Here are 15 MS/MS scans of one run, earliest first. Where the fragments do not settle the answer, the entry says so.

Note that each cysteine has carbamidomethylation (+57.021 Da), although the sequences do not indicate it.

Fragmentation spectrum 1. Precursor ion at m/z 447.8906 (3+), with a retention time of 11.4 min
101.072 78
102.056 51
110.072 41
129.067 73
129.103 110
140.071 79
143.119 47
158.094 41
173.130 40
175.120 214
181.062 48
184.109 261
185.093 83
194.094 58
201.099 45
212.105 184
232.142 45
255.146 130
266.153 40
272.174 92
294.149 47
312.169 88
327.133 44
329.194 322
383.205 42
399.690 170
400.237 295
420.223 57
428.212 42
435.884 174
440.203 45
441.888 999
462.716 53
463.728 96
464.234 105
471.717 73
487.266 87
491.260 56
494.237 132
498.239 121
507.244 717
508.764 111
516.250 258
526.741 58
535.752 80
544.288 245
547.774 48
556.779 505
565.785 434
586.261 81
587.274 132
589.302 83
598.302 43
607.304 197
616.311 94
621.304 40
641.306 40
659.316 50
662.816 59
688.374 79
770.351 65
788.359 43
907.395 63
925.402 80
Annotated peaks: none
Best hit: unknown
Observed mass: 1340.650 Da

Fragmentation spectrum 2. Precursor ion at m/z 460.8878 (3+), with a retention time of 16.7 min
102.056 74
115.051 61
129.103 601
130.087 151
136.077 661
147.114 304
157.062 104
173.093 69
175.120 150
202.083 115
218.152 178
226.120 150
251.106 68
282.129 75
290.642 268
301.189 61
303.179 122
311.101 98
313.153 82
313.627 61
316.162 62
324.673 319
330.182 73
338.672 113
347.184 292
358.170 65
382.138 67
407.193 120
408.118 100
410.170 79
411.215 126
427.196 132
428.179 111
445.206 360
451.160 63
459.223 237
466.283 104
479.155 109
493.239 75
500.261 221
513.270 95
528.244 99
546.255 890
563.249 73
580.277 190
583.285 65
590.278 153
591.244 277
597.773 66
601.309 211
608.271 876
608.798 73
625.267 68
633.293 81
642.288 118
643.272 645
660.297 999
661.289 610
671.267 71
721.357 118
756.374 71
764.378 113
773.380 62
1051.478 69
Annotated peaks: 147.114 [y1+] | 218.152 [y2+] | 459.223 [y5+] | 546.255 [y6+] | 660.297 [y7+] | 773.380 [y8+] | 1051.478 [y10+] | 202.083 [b2+] | 330.182 [b3+] | 445.206 [b4+] | 608.271 [b5+] | 721.357 [b6+] | 129.103 [y1-H2O+] | 130.087 [y1-NH3+] | 173.093 [y4-NH3++] | 528.244 [y6-H2O+] | 642.288 [y7-H2O+] | 643.272 [y7-NH3+] | 313.153 [b3-NH3+] | 427.196 [b4-H2O+] | 428.179 [b4-NH3+] | 591.244 [b5-NH3+] | 580.277 [a5+] | 358.170 [internal NKD] | 407.193 [internal KDY] | 136.077 [Y immonium]
Best hit: SNKDYLNSD(-18.01)GSAK - 0.50; or SNKDYLNSDGS(-18.01)AK - 0.30; or anything else - 0.20
Localization is not certain.
Observed mass: 1379.642 Da

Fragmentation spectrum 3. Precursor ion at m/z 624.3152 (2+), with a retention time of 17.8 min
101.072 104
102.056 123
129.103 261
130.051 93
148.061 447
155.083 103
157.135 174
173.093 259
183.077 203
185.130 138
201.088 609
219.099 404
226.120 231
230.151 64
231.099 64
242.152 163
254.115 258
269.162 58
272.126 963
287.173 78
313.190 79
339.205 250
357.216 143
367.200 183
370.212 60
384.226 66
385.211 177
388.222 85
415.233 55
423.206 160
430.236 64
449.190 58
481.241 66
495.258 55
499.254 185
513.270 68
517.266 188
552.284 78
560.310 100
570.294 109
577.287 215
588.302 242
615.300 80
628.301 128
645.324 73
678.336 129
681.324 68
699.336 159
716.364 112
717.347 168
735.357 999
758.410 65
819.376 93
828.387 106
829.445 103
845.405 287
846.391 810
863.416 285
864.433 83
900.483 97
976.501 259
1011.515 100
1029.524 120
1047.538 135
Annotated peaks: 148.061 [y1+] | 219.099 [y2+] | 449.190 [y4+] | 577.287 [y5+] | 678.336 [y6+] | 735.357 [y7+] | 863.416 [y8+] | 976.501 [y9+] | 1047.538 [y10+] | 201.088 [b2+] | 272.126 [b3+] | 385.211 [b4+] | 513.270 [b5+] | 570.294 [b6+] | 900.483 [b9+] | 1029.524 [b10+] | 130.051 [y1-H2O+] | 717.347 [y7-H2O+] | 845.405 [y8-H2O+] | 846.391 [y8-NH3+] | 423.206 [y8-H2O++] | 183.077 [b2-H2O+] | 254.115 [b3-H2O+] | 367.200 [b4-H2O+] | 495.258 [b5-H2O+] | 552.284 [b6-H2O+] | 1011.515 [b10-H2O+] | 102.056 [a1+] | 173.093 [a2+] | 357.216 [a4+] | 157.135 [internal AL-CO] | 185.130 [internal AL] | 230.151 [internal TK] | 231.099 [internal TE] | 242.152 [internal LQ] | 269.162 [internal GTK-H2O] | 287.173 [internal GTK] | 313.190 [internal ALQ] | 370.212 [internal ALQG] | 384.226 [internal AALQ] | 388.222 [internal GTKT] | 415.233 [internal QGTK] | 430.236 [internal KTEA] | 101.072 [Q immonium] | 864.433 [y8+ isotope]
Best hit: EAALQGTKTEAE - 0.99
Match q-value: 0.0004 | Observed mass: 1246.616 Da

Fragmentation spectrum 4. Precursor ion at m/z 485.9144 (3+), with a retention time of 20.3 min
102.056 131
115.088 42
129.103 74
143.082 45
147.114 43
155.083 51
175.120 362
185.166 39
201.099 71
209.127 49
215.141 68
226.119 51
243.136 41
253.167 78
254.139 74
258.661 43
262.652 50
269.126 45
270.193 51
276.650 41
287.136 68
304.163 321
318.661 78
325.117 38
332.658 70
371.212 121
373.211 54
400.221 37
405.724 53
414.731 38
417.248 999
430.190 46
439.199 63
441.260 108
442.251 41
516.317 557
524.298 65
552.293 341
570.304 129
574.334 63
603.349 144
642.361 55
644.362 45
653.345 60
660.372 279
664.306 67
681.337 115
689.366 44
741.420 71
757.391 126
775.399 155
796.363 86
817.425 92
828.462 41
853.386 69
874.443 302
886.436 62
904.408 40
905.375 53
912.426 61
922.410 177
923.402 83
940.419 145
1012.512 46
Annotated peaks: 175.120 [y1+] | 304.163 [y2+] | 417.248 [y3+] | 209.127 [y3++] | 516.317 [y4+] | 258.661 [y4++] | 603.349 [y5+] | 660.372 [y6+] | 775.399 [y7+] | 270.193 [b2+] | 552.293 [b5+] | 276.650 [b5++] | 681.337 [b6+] | 796.363 [b7+] | 853.386 [b8+] | 940.419 [b9+] | 287.136 [y2-NH3+] | 400.221 [y3-NH3+] | 642.361 [y6-H2O+] | 757.391 [y7-H2O+] | 886.436 [y8-H2O+] | 253.167 [b2-NH3+] | 664.306 [b6-NH3+] | 332.658 [b6-NH3++] | 922.410 [b9-H2O+] | 524.298 [a5+] | 653.345 [a6+] | 912.426 [a9+] | 215.141 [internal IE-CO] | 243.136 [internal IE] | 102.056 [E immonium] | 923.402 [b9-H2O+ isotope]
Best hit: LRD(-18.01)GQEDGSVIER - 0.45; or LRDGQE(-18.01)DGSVIER - 0.40; or anything else - 0.15
Localization is not certain.
Observed mass: 1454.721 Da

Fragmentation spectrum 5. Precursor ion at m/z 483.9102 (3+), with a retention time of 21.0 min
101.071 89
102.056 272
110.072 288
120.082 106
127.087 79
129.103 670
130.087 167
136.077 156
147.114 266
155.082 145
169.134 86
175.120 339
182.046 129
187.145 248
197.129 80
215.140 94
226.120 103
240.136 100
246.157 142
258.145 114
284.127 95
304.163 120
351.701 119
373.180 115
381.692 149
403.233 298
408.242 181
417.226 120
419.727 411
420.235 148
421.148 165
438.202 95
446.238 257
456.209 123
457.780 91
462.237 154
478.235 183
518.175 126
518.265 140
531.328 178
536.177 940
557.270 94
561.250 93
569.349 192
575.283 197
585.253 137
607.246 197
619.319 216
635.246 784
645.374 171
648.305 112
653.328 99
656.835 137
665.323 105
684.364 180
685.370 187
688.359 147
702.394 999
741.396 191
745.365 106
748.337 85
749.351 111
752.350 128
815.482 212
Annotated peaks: 175.120 [y1+] | 304.163 [y2+] | 403.233 [y3+] | 531.328 [y4+] | 645.374 [y5+] | 702.394 [y6+] | 351.701 [y6++] | 815.482 [y7+] | 408.242 [y7++] | 457.780 [y8++] | 656.835 [y12++] | 421.148 [b4+] | 536.177 [b5+] | 635.246 [b6+] | 748.337 [b7+] | 685.370 [y6-NH3+] | 607.246 [a6+] | 478.235 [parent-NH3+++] | 102.056 [E immonium] | 110.072 [H immonium]
Best hit: HD(-18.01)GEDVLGNKVER - 0.40; or HDGE(-18.01)DVLGNKVER - 0.25; or HDGED(-18.01)VLGNKVER - 0.20
Localization is not certain.
Observed mass: 1448.709 Da

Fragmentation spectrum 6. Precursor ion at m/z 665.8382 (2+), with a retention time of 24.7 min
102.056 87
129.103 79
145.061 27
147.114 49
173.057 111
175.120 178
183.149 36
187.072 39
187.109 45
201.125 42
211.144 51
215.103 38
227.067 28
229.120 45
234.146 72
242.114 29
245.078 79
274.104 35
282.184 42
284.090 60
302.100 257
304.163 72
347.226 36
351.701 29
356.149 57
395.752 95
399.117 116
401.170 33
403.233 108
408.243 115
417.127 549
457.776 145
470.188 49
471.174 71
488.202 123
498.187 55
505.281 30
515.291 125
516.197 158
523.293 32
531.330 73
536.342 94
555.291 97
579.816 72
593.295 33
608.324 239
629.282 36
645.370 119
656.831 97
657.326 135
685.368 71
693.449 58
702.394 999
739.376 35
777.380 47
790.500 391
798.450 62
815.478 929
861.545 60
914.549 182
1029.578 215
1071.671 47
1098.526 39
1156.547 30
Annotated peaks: 175.120 [y1+] | 304.163 [y2+] | 403.233 [y3+] | 531.330 [y4+] | 645.370 [y5+] | 702.394 [y6+] | 351.701 [y6++] | 815.478 [y7+] | 408.243 [y7++] | 914.549 [y8+] | 457.776 [y8++] | 1029.578 [y9+] | 515.291 [y9++] | 579.816 [y10++] | 608.324 [y11++] | 173.057 [b2+] | 302.100 [b3+] | 417.127 [b4+] | 516.197 [b5+] | 629.282 [b6+] | 1156.547 [b11+] | 685.368 [y6-NH3+] | 798.450 [y7-NH3+] | 284.090 [b3-H2O+] | 399.117 [b4-H2O+] | 498.187 [b5-H2O+] | 145.061 [a2+] | 274.104 [a3+] | 488.202 [a5+] | 656.831 [parent-H2O++] | 657.326 [parent-NH3++] | 187.072 [internal GE] | 187.109 [internal DV-CO] | 201.125 [internal VE-CO] | 215.103 [internal DV] | 227.067 [internal ED-H2O] | 229.120 [internal VE] | 245.078 [internal ED] | 401.170 [internal GEDV] | 102.056 [E immonium]
Best hit: DGEDVLGNKVER - 0.99
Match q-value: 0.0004 | Observed mass: 1329.662 Da

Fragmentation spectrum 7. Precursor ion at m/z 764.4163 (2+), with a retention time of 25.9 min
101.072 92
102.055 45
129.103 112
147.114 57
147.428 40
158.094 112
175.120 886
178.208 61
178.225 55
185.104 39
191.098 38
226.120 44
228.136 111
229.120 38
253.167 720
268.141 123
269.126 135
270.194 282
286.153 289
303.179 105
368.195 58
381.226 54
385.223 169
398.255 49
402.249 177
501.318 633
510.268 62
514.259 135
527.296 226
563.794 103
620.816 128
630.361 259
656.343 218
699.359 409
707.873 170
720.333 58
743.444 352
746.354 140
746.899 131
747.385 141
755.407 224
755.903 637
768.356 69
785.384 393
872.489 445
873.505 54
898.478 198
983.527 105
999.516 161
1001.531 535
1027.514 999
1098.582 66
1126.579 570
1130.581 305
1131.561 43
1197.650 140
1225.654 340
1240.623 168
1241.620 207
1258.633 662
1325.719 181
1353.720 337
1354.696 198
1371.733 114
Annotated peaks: 175.120 [y1+] | 303.179 [y2+] | 402.249 [y3+] | 501.318 [y4+] | 630.361 [y5+] | 743.444 [y6+] | 872.489 [y7+] | 656.343 [b5+] | 785.384 [b6+] | 1027.514 [b8+] | 514.259 [b8++] | 1126.579 [b9+] | 563.794 [b9++] | 1225.654 [b10+] | 1353.720 [b11+] | 158.094 [y1-NH3+] | 286.153 [y2-NH3+] | 385.223 [y3-NH3+] | 1354.696 [y11-NH3+] | 268.141 [b2-NH3+] | 768.356 [b6-NH3+] | 999.516 [a8+] | 1098.582 [a9+] | 1197.650 [a10+] | 1325.719 [a11+] | 755.407 [parent-H2O++] | 755.903 [parent-NH3++] | 228.136 [internal VQ] | 229.120 [internal EV] | 101.072 [Q immonium] | 102.055 [E immonium] | 873.505 [y7+ isotope]
Best hit: RQEEIEIEVVQR - 0.55; or RQEIEEIEVVQR - 0.45
The peaks leave doubt about the order of one residue pair.
Observed mass: 1526.818 Da

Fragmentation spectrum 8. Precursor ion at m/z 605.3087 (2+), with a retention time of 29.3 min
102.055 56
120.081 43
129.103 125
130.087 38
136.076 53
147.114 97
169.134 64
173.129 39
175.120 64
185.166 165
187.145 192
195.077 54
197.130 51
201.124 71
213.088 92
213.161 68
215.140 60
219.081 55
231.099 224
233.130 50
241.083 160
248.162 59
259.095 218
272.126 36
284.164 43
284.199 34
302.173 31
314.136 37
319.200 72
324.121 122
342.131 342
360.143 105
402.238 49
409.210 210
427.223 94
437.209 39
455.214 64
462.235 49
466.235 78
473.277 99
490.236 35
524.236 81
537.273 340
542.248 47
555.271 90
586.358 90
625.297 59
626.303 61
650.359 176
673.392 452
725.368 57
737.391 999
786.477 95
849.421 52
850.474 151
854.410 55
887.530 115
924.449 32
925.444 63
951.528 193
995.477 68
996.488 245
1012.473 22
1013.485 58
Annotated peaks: 147.114 [y1+] | 248.162 [y2+] | 319.200 [y3+] | 466.235 [y4+] | 537.273 [y5+] | 650.359 [y6+] | 737.391 [y7+] | 850.474 [y8+] | 951.528 [y9+] | 259.095 [b2+] | 360.143 [b3+] | 129.103 [y1-H2O+] | 130.087 [y1-NH3+] | 302.173 [y3-NH3+] | 402.238 [y4-CH4SO+] | 473.277 [y5-CH4SO+] | 586.358 [y6-CH4SO+] | 673.392 [y7-CH4SO+] | 786.477 [y8-CH4SO+] | 887.530 [y9-CH4SO+] | 241.083 [b2-H2O+] | 342.131 [b3-H2O+] | 455.214 [b4-H2O+] | 542.248 [b5-H2O+] | 102.055 [a1+] | 231.099 [a2+] | 173.129 [internal IS-CO] | 187.145 [internal TI-CO] | 197.130 [internal TI-H2O] | 201.124 [internal IS] | 215.140 [internal TI] | 219.081 [internal AM(+15.99)]
Best hit: EETISIAM(+15.99)ATK - 0.99
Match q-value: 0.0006 | Observed mass: 1208.603 Da

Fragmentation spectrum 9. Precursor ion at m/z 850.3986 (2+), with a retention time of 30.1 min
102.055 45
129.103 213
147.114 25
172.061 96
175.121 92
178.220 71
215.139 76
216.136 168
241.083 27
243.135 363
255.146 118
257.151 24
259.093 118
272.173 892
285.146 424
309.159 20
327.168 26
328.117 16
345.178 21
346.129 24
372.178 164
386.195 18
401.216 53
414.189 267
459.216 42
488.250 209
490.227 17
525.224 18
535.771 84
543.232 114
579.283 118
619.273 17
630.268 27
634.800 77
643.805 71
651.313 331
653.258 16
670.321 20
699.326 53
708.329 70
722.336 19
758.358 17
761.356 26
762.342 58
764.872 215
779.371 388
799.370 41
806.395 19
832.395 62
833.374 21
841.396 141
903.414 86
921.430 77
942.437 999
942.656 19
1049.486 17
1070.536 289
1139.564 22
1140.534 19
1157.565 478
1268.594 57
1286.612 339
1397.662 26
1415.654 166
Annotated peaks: 175.121 [y1+] | 272.173 [y2+] | 401.216 [y3+] | 488.250 [y4+] | 651.313 [y5+] | 779.371 [y6+] | 942.437 [y7+] | 1070.536 [y8+] | 535.771 [y8++] | 1157.565 [y9+] | 579.283 [y9++] | 1286.612 [y10+] | 643.805 [y10++] | 1415.654 [y11+] | 708.329 [y11++] | 764.872 [y12++] | 172.061 [b1+] | 285.146 [b2+] | 414.189 [b3+] | 543.232 [b4+] | 630.268 [b5+] | 758.358 [b6+] | 921.430 [b7+] | 1049.486 [b8+] | 255.146 [y2-NH3+] | 761.356 [y6-H2O+] | 762.342 [y6-NH3+] | 1139.564 [y9-H2O+] | 1140.534 [y9-NH3+] | 1268.594 [y10-H2O+] | 634.800 [y10-H2O++] | 699.326 [y11-H2O++] | 525.224 [b4-H2O+] | 903.414 [b7-H2O+] | 257.151 [a2+] | 386.195 [a3+] | 841.396 [parent-H2O++] | 215.139 [internal LE-CO] | 216.136 [internal SK] | 241.083 [internal EE-H2O] | 243.135 [internal LE] | 259.093 [internal EE] | 327.168 [internal ESK-H2O] | 328.117 [internal EES-H2O] | 345.178 [internal ESK] | 346.129 [internal EES] | 372.178 [internal LEE] | 459.216 [internal LEES] | 102.055 [E immonium]
Best hit: (+42.01)-ELEESKYQYSEPR - 0.90
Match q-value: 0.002 | Observed mass: 1698.783 Da

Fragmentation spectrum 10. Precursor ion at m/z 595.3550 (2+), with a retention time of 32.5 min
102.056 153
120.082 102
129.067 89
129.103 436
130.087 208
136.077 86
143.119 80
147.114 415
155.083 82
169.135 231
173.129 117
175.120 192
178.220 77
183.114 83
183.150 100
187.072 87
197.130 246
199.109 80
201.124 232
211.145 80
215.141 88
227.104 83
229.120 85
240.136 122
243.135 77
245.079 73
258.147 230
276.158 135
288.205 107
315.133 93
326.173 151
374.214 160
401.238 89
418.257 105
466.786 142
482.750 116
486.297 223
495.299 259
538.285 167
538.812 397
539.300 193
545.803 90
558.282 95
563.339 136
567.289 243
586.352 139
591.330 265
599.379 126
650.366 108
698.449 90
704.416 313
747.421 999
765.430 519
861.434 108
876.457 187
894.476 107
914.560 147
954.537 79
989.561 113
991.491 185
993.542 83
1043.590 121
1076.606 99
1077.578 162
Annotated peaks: 147.114 [y1+] | 276.158 [y2+] | 486.297 [y4+] | 599.379 [y5+] | 698.449 [y6+] | 418.257 [y7++] | 466.786 [y8++] | 495.299 [y9++] | 1076.606 [y10+] | 538.812 [y10++] | 201.124 [b2+] | 258.147 [b3+] | 591.330 [b6+] | 704.416 [b7+] | 401.238 [b8++] | 914.560 [b9+] | 1043.590 [b10+] | 129.103 [y1-H2O+] | 130.087 [y1-NH3+] | 183.114 [b2-H2O+] | 240.136 [b3-H2O+] | 173.129 [a2+] | 563.339 [a6+] | 586.352 [parent-H2O++] | 102.056 [E immonium]
Best hit: ISGPHVLPIEK - 0.99
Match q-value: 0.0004 | Observed mass: 1188.695 Da

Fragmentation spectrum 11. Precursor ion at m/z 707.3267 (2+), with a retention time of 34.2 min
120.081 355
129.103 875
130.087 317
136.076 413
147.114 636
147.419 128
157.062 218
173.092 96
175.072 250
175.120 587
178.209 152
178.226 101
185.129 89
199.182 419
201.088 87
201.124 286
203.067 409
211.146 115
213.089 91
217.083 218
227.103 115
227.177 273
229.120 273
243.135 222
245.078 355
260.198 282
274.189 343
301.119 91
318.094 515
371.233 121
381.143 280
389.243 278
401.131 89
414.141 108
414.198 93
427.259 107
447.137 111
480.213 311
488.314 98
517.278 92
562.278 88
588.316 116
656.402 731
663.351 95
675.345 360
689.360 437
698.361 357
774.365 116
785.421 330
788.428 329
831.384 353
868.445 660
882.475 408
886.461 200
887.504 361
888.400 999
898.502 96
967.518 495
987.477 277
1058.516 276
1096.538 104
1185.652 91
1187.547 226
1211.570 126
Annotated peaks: 147.114 [y1+] | 260.198 [y2+] | 389.243 [y3+] | 488.314 [y4+] | 656.402 [y6+] | 868.445 [y8+] | 967.518 [y9+] | 1211.570 [y11+] | 203.067 [b2+] | 318.094 [b3+] | 447.137 [b4+] | 129.103 [y1-H2O+] | 130.087 [y1-NH3+] | 371.233 [y3-H2O+] | 175.072 [a2+] | 381.143 [internal DD(-18.01)PA]
Best hit: SDDEVDD(-18.01)PAVELK - 0.45; or SDDEVD(-18.01)DPAVELK - 0.45
Localization is not certain.
Observed mass: 1412.639 Da

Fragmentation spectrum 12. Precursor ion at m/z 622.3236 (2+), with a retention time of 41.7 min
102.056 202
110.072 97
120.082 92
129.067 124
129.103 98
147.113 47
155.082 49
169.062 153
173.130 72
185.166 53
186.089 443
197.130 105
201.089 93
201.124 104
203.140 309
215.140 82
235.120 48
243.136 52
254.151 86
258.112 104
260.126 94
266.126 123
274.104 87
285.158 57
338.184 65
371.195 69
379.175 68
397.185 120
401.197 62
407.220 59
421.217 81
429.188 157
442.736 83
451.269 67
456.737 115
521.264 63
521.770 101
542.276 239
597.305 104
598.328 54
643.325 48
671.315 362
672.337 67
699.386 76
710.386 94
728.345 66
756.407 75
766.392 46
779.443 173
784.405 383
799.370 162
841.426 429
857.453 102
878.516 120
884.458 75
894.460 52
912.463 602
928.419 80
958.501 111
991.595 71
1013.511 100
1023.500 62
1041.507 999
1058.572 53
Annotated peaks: 203.140 [y2+] | 129.067 [b2+] | 266.126 [b3+] | 429.188 [b4+] | 542.276 [b5+] | 671.315 [b6+] | 784.405 [b7+] | 841.426 [b8+] | 421.217 [b8++] | 912.463 [b9+] | 456.737 [b9++] | 1041.507 [b10+] | 766.392 [b7-H2O+] | 894.460 [b9-H2O+] | 1023.500 [b10-H2O+] | 401.197 [a4+] | 643.325 [a6+] | 756.407 [a7+] | 884.458 [a9+] | 1013.511 [a10+] | 201.089 [internal AE] | 215.140 [internal LE-CO] | 243.136 [internal LE] | 258.112 [internal GAE] | 371.195 [internal ELGA] | 102.056 [E immonium] | 110.072 [H immonium]
Best hit: AGHYLELGAEIA - 0.99
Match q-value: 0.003 | Observed mass: 1242.633 Da

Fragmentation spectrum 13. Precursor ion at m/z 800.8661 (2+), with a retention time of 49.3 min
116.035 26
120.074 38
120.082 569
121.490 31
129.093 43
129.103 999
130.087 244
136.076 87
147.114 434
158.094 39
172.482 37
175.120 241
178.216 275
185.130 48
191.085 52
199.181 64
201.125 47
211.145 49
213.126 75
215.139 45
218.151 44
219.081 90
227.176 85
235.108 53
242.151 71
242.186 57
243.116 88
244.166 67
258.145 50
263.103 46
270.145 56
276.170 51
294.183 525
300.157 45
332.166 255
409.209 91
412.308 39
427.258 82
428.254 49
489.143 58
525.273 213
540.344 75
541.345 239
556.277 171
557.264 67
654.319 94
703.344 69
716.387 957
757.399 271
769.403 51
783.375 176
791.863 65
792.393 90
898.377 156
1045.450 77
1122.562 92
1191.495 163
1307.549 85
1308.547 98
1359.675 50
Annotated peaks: 147.114 [y1+] | 294.183 [y2+] | 409.209 [y3+] | 556.277 [y4+] | 703.344 [y5+] | 300.157 [b3+] | 428.254 [b4+] | 525.273 [b5+] | 654.319 [b6+] | 783.375 [b7+] | 898.377 [b8+] | 1045.450 [b9+] | 1307.549 [b11+] | 129.103 [y1-H2O+] | 130.087 [y1-NH3+] | 276.170 [y2-H2O+] | 791.863 [parent-H2O++] | 120.082 [F immonium] | 1308.547 [b11+ isotope]
Best hit: EGLKD(-18.01)EEDFFDFK - 0.30; or E(-18.01)GLKDEEDFFDFK - 0.20; or EGLKDE(-18.01)EDFFDFK - 0.15; or EGLKDEED(-18.01)FFDFK - 0.10; or anything else - 0.25
Localization is not certain.
Observed mass: 1599.718 Da

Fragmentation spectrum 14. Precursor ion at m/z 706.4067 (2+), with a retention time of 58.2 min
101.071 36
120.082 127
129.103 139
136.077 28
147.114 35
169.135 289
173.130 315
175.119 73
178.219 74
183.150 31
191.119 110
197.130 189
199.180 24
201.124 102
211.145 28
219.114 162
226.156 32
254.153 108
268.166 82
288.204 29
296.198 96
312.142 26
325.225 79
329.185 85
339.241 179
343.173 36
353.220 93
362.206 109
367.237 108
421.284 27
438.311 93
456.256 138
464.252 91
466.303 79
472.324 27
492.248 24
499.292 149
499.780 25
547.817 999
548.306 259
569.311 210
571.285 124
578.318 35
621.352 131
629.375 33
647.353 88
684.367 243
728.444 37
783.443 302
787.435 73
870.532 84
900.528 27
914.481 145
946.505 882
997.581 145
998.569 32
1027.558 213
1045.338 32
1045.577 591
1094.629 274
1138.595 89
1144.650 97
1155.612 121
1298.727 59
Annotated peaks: 175.119 [y1+] | 343.173 [y3+] | 456.256 [y4+] | 571.285 [y5+] | 684.367 [y6+] | 783.443 [y7+] | 946.505 [y8+] | 1045.577 [y9+] | 1144.650 [y10+] | 621.352 [y11++] | 1298.727 [y12+] | 268.166 [b3+] | 367.237 [b4+] | 466.303 [b5+] | 629.375 [b6+] | 728.444 [b7+] | 1027.558 [y9-H2O+] | 339.241 [a4+] | 438.311 [a5+] | 254.153 [internal GPV] | 296.198 [internal PVV] | 353.220 [internal GPVV] | 362.206 [internal VVY] | 136.077 [Y immonium]
Best hit: LGPVVYVLDLAD(-18.01)R - 0.85; or anything else - 0.15
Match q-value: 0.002 | Observed mass: 1410.799 Da

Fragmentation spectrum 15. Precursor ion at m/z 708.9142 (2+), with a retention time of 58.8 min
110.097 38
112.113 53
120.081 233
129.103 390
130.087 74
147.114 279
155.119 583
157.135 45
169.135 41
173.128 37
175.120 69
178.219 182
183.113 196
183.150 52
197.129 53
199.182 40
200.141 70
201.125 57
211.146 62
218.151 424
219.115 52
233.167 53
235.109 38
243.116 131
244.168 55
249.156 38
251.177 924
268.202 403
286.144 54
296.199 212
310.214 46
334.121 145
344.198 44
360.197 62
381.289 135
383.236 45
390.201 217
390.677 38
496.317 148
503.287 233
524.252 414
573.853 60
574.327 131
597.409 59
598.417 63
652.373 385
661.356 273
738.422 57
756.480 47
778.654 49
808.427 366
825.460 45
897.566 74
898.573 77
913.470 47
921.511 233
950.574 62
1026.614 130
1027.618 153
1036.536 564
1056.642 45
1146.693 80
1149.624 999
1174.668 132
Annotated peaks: 147.114 [y1+] | 218.151 [y2+] | 390.201 [y4+] | 503.287 [y5+] | 574.327 [y6+] | 661.356 [y7+] | 808.427 [y8+] | 921.511 [y9+] | 1036.536 [y10+] | 1149.624 [y11+] | 268.202 [b2+] | 381.289 [b3+] | 496.317 [b4+] | 1027.618 [b9+] | 129.103 [y1-H2O+] | 130.087 [y1-NH3+] | 200.141 [y2-H2O+] | 201.125 [y2-NH3+] | 251.177 [b2-NH3+] | 112.113 [a1+] | 235.109 [internal FS] | 286.144 [internal LGD] | 120.081 [F immonium]
Best hit: (+26.02)-IKLDLFSALGDAK - 0.70; or anything else - 0.30
Observed mass: 1415.814 Da

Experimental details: MS instrument: Orbitrap Fusion ETD | fragmentation: HCD. These are synthetic peptides, not a digest.